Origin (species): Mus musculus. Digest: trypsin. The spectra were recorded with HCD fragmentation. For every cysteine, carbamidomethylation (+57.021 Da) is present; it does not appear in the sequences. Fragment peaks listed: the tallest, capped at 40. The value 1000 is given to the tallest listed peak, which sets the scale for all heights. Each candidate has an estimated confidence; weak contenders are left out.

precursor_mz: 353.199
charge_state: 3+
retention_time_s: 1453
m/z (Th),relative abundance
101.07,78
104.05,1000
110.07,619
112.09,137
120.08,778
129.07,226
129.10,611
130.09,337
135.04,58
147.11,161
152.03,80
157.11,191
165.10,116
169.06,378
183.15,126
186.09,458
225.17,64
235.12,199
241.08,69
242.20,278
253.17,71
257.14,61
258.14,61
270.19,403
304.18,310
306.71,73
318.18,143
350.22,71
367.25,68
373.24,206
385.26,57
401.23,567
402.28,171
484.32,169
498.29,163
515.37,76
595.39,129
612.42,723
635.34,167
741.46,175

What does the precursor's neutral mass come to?
Using (m/z − 1.00728) × 3, the mass is 1056.575 Da.

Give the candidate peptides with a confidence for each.
MGQEPIRVK 0.99

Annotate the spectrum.
- 147.11: y1
- 402.28: y3
- 515.37: y4
- 612.42: y5
- 306.71: y5 2+
- 741.46: y6
- 129.10: y1-H2O
- 130.09: y1-NH3
- 385.26: y3-NH3
- 595.39: y5-NH3
- 367.25: int(PIR)
- 101.07: imm Q
- 104.05: imm M
- 112.09: imm R-NH3

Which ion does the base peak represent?
m/z: 104.05 | Ion: imm M | Description: the immonium ion of methionine